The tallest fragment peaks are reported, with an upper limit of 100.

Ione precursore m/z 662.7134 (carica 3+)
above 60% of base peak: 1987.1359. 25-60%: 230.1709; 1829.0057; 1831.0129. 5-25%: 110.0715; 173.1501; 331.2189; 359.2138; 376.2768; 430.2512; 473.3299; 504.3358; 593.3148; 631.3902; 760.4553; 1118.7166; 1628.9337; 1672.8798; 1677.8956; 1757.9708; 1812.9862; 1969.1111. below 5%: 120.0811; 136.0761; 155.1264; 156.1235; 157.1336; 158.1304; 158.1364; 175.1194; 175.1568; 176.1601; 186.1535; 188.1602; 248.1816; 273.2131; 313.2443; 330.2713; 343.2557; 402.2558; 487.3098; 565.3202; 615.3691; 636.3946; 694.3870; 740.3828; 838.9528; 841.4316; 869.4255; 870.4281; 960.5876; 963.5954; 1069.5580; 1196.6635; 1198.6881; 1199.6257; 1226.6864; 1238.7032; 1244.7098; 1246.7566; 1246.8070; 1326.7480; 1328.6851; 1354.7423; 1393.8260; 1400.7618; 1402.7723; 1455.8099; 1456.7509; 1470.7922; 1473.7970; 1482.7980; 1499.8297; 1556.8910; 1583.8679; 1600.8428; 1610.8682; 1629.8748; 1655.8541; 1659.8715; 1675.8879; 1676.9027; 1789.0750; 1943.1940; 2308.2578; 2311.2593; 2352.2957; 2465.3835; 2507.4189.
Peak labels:
376.28  y1+ +K(+229.16)
504.34  y2+ +Q
760.46  y4+ +QQ
1246.76  y6+ +EK(+229.16)
1393.83  y7+ +F
1556.89  y8+ +Y
359.21  b1+ +(+229.16)-E
430.25  b2+ +A
593.31  b3+ +Y
740.38  b4+ +F
869.43  b5+ +E
1226.69  b6+ +K(+229.16)
1354.74  b7+ +Q
1482.80  b8+ +Q
1610.87  b9+ +Q
487.31  y2-NH3+
615.37  y3-NH3+
331.22  a1+
402.26  a2+
565.32  a3+
841.43  a5+
1198.69  a6+
1326.75  a7+
120.08  imm(F)
136.08  imm(Y)
230.17  tag ion
Top hit: (+229.16)-EAYFEK(+229.16)QQQK(+229.16) (firm)
Chemical formula: C82[13C]12H147N18[15N]3O25
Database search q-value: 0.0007
Protein match: Ataxin-3 (ATXN3, P54252)
Species: Homo sapiens
Precursor neutral mass: 1985.118 Da

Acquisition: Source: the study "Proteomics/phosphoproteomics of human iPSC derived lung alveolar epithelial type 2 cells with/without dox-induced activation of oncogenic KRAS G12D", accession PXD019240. Species sampled: Homo sapiens. Human iPSC-derived alveolar epithelial type 2 cells (iAEC2s) engineered with a doxycycline-inducible oncogenic KRAS G12D cassette were used to model the earliest events of lung adenocarcinoma initiation. Dox-exposed and vehicle-exposed cells were compared by TMT-labelled deep proteomics and phosphoproteomics; all eight samples were pooled in one TMT set, so every run holds both conditions. Digest: trypsin. Measured on Q Exactive HF-X. Fragment m/z values are singly charged equivalents where a charge could be assigned, and as recorded otherwise.